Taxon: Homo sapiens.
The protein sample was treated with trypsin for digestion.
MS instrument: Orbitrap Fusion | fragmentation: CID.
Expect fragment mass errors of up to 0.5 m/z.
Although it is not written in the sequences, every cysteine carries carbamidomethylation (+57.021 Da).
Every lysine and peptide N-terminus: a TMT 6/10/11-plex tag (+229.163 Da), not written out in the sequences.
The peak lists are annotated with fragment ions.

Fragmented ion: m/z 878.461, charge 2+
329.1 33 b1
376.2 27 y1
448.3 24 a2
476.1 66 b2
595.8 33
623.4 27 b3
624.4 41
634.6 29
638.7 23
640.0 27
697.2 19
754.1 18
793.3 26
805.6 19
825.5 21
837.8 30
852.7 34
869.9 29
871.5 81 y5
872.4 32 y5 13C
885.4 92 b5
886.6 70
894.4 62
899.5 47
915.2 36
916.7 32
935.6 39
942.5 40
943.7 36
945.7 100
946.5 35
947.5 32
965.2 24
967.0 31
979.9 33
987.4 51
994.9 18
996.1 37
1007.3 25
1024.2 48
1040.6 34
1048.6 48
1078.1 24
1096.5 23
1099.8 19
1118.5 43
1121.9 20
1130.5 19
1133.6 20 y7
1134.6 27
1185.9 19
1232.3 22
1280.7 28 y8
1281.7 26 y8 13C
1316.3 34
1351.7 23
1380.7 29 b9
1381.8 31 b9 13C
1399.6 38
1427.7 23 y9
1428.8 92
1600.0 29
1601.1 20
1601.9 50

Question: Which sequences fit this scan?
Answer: VFFFDSYNMK
Estimated probability: 95%